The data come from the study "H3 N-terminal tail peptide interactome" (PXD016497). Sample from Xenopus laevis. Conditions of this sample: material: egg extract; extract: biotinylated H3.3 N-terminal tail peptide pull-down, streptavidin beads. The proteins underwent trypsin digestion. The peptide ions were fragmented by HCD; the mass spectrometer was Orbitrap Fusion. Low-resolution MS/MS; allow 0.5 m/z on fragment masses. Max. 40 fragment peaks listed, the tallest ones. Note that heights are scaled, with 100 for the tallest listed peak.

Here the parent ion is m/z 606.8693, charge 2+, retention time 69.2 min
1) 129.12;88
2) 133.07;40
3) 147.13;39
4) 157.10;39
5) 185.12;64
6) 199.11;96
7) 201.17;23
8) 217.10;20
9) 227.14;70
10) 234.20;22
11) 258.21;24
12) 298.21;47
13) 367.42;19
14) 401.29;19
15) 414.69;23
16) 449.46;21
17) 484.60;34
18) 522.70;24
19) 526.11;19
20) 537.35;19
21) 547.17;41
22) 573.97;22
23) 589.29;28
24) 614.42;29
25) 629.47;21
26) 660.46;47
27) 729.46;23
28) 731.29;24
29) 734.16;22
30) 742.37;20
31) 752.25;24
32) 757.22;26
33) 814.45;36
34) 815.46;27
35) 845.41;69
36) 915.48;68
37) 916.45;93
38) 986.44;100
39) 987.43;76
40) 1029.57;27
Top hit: LLATGQLDLLR
How sure: high
Elemental formula: C54H97N15O16; Matched intensity: 38%; Cleavages seen: 5 of 10; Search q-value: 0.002; Organism: Xenopus laevis; Order taken from the database: G5-Q6, L7-D8, L9-R11
Peak labels:
401.29 → y3
629.47 → y5
814.45 → y7
915.48 → y8
986.44 → y9
227.14 → b2
298.21 → b3
157.10 → y1-H2O
449.46 → y8-H2O^2
199.11 → a2
987.43 → y9 13C